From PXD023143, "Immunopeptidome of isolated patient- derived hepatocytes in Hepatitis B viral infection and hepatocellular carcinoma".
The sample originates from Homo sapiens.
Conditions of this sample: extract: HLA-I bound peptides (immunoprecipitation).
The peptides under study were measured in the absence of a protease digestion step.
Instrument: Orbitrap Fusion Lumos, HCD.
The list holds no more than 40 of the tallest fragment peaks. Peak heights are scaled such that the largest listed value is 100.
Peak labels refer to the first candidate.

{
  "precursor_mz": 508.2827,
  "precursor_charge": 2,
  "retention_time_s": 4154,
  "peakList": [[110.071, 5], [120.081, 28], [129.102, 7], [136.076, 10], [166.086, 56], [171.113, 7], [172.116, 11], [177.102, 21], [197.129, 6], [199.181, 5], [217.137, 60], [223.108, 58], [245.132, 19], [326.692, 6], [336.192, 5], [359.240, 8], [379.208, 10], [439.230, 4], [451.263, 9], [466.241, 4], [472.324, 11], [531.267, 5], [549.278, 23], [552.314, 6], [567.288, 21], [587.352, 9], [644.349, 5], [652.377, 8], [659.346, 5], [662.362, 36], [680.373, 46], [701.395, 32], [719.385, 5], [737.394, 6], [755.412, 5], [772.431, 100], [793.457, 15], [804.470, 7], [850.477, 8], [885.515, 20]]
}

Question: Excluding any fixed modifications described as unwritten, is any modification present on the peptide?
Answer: No modifications to list.

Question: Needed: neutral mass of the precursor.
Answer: From (m/z − 1.00728) × 2 we get 1014.551 Da.

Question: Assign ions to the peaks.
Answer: 166.086 = y1 +F; 223.108 = y2 +G; 336.192 = y3 +I; 379.208 = b3 +IQH; 466.241 = b4 +S; 567.288 = b5 +T; 680.373 = b6 +I; 793.457 = b7 +I; 850.477 = b8 +G; 549.278 = b5-H2O; 662.362 = b6-H2O; 652.377 = a6; 171.113 = internal IG; 439.230 = internal HSTI; 110.071 = imm(H); 120.081 = imm(F)

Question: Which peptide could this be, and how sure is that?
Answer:
* IQHSTIIGF (0.99)

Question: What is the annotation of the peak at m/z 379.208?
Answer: It is b3 at m/z 379.208: the first 3 residues (IQH), charge 1+.

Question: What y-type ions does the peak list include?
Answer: y1, y2 and y3.